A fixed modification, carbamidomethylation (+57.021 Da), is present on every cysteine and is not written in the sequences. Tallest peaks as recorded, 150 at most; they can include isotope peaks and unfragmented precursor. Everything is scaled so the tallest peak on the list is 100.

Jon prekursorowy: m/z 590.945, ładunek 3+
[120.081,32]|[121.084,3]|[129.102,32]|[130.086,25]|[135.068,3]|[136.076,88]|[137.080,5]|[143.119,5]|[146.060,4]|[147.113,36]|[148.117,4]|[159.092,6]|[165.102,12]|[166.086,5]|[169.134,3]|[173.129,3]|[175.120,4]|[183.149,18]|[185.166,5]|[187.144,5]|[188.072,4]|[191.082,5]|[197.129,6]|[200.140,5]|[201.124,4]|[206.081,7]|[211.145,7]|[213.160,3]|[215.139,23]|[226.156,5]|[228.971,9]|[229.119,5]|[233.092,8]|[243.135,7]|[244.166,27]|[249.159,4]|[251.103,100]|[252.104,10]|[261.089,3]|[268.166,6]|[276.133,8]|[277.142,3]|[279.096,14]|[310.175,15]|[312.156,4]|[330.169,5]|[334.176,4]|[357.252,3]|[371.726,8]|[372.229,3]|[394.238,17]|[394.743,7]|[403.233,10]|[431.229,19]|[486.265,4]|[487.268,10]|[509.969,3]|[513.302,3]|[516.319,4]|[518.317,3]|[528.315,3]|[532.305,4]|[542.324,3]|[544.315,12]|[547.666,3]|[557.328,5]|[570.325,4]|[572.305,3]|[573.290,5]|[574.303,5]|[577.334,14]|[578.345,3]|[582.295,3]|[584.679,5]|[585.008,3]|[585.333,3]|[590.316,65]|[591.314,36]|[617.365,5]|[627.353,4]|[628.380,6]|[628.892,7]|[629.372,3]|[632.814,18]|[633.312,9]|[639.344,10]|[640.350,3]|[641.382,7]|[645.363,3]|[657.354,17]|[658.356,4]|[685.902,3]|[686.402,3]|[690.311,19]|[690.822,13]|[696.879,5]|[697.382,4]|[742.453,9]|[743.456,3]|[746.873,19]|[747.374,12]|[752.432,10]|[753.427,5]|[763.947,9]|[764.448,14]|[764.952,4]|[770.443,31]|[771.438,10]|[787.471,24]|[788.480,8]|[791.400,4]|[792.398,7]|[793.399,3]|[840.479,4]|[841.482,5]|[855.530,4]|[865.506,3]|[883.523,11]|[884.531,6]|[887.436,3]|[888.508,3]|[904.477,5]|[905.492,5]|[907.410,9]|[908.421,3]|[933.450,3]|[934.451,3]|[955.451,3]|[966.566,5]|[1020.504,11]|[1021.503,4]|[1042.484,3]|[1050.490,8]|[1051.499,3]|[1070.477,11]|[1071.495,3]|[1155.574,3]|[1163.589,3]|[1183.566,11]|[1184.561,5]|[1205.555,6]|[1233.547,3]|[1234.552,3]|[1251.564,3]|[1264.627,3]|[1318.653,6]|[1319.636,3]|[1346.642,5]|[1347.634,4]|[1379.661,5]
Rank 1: DYIDTLYREEYYK - 99%
Modified residues: none
Intensity explained: 32%
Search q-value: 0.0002
Stretches of unproven order: D1-Y2, R8-Y11
Peak assignments: 251.103: a(2) | 136.076: immonium Y | 147.113: y(1) | 129.102: y(1)-H2O | 130.086: y(1)-NH3 | 746.873: y(11)^2+ | 632.814: y(9)^2+ | 310.175: y(2) | 279.096: b(2) | 747.374: y(11)^2+ iso1 | 252.104: a(2) iso1 | 633.312: y(9)^2+ iso1 | 1050.490: y(7) | 573.290: y(8)-H2O^2+ | 137.080: immonium Y iso1 | 1379.661: y(10) | 330.169: internal IDT | 148.117: y(1) iso1 | 312.156: internal IDT-H2O | 261.089: b(2)-H2O | 1051.499: y(7) iso1 | 887.436: y(6) | 1163.589: y(8) | 582.295: y(8)^2+ | 1264.627: y(9)

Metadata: Sample conditions: organism: Metallosphaera javensis; material: whole cells; treatment: none (host monoculture). Enzymatic digestion was performed using trypsin. MS/MS on Orbitrap Exploris 480, fragmentation by HCD.